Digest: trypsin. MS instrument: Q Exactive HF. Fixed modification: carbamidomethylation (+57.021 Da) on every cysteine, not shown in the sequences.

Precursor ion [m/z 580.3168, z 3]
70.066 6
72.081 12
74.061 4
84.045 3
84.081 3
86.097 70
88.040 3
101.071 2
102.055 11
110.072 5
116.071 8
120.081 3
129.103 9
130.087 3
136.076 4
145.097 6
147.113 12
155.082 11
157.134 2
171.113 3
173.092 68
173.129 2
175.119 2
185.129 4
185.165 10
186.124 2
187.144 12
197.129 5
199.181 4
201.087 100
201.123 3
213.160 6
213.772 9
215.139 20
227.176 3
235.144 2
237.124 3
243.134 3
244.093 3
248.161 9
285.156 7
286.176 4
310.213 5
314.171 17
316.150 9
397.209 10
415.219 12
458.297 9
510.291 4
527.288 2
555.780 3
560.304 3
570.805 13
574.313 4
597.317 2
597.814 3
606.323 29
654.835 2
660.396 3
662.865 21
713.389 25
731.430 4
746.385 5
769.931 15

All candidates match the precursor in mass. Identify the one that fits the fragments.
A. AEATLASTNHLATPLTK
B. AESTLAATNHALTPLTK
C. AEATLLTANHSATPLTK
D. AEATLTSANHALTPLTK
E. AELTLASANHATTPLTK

The answer is AELTLASANHATTPLTK, option E.

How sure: 99%
Marked peaks:
* 201.09 = b2
* 86.10 = imm L/I
* 173.09 = a2
* 606.32 = y12++
* 713.39 = y14++
* 662.87 = y13++
* 215.14 = LT internal
* 314.17 = b3
* 769.93 = y15++
* 570.81 = y11++
* 187.14 = LT-CO internal
* 147.11 = y1
* 415.22 = b4
* 102.06 = imm E
* 397.21 = b4-H2O
* 248.16 = y2
* 129.10 = y1-H2O
* 458.30 = y4
* 116.07 = y2-NH3++
* 70.07 = imm P
* 197.13 = LT-H2O internal
* 110.07 = imm H
* 74.06 = y1++
* 510.29 = b5-H2O
* 574.31 = p-H2O+++
* 286.18 = a3
* 185.13 = LA internal
* 731.43 = y7
* 130.09 = y1-NH3
* 243.13 = EL internal
* 660.40 = y6
* 84.08 = imm K-NH3
* 597.81 = y12-NH3++
* 84.05 = imm E-H2O
* 157.13 = LA-CO internal
* 527.29 = y10++
* 597.32 = y12-H2O++